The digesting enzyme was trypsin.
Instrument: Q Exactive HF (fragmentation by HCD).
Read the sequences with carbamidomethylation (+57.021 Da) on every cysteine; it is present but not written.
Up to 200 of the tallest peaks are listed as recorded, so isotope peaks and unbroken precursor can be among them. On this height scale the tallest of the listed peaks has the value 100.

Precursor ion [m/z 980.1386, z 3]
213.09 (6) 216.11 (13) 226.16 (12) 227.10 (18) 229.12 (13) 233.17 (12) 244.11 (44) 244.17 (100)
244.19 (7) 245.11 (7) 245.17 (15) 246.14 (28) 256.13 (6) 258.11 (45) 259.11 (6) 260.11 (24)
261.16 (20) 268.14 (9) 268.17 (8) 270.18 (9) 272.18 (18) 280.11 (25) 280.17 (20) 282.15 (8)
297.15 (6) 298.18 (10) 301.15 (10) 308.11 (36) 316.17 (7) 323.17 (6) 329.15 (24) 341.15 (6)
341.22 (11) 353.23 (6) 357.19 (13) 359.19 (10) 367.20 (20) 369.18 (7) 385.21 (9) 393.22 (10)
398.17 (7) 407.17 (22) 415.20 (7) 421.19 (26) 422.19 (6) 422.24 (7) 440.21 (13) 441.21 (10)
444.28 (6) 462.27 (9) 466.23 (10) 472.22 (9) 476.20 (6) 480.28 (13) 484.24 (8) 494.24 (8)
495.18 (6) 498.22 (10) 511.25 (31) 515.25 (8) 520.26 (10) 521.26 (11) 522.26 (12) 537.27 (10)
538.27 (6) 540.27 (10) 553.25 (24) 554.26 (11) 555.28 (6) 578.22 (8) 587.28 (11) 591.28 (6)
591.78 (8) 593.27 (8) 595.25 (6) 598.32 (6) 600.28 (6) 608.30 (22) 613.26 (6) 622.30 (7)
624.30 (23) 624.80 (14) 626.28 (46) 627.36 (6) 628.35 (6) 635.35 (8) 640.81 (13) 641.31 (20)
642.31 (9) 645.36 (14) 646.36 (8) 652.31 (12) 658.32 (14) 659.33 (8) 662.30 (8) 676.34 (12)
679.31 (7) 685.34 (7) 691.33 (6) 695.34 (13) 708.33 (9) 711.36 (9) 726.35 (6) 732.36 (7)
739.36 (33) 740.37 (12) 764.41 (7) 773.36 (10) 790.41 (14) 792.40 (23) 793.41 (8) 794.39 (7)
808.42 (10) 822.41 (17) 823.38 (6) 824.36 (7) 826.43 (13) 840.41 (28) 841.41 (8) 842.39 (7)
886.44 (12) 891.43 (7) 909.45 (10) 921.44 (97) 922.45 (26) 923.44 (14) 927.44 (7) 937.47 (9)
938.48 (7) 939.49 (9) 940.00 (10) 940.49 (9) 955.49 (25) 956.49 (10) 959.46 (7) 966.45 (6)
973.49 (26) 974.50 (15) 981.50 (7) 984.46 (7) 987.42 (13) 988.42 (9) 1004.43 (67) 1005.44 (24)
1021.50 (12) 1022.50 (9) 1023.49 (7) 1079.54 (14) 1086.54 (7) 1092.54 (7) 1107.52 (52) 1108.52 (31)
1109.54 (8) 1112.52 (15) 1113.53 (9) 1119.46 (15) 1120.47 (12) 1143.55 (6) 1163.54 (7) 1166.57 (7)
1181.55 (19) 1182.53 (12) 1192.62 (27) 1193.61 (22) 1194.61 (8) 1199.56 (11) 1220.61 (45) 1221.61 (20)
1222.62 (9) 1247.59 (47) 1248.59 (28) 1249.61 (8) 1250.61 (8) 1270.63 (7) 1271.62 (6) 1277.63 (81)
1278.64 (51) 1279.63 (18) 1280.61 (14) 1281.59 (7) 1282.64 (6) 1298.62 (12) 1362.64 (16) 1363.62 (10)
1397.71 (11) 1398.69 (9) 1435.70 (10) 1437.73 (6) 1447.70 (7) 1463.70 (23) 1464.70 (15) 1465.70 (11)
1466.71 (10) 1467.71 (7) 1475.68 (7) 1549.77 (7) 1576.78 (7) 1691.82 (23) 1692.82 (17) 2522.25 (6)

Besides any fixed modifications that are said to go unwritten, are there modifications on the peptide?
Yes. Mods: cyclisation to pyroglutamate on the N-terminus.

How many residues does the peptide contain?
Length: 25 residues.

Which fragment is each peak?
244.17 -> y2 | 359.19 -> y3 | 522.26 -> y4 | 635.35 -> y5 | 1021.50 -> y9 | 511.25 -> y9++ | 1247.59 -> y11 | 624.30 -> y11++ | 1362.64 -> y12 | 268.14 -> b2 | 494.24 -> b4 | 622.30 -> b5 | 679.31 -> b6 | 792.40 -> b7 | 921.44 -> b8 | 1107.52 -> b9 | 554.26 -> b9++ | 1220.61 -> b10 | 1277.63 -> b11 | 1463.70 -> b12 | 732.36 -> b12++ | 1576.78 -> b13 | 1691.82 -> b14 | 959.46 -> b16++ | 226.16 -> y2-H2O | 886.44 -> b15-NH3++ | 1143.55 -> b20-H2O++ | 1281.59 -> b22-H2O++ | 764.41 -> a7 | 1079.54 -> a9 | 1192.62 -> a10 | 341.15 -> int. PEN | 357.19 -> int. WIG | 398.17 -> int. PENG | 415.20 -> int. WID | 472.22 -> int. GWID | 245.17 -> y2 M+1 | 624.80 -> y11++ M+1 | 793.41 -> b7 M+1 | 922.45 -> b8 M+1 | 1022.50 -> y9 M+1 | 1108.52 -> b9 M+1 | 1221.61 -> b10 M+1 | 1222.62 -> b10 M+2 | 1248.59 -> y11 M+1 | 1278.64 -> b11 M+1 | 1279.63 -> b11 M+2 | 1464.70 -> b12 M+1 | 1465.70 -> b12 M+2 | 1692.82 -> b14 M+1

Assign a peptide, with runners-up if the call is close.
#1 [Gln->pyro-Glu]-QRPEQGLEWIGWIDPENGNTIYDPK [near certain]

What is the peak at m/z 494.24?
mz=494.24; ion=b4; description=the first 4 residues (QRPE), charge 1+

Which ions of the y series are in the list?
y2, y3, y4, y5, y9, y11 and y12.

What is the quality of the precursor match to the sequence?
Error +0.2 ppm vs. calculated m/z 980.1384.

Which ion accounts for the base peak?
The signal at m/z 244.17 is annotated y2: the last 2 residues (PK), charge 1+.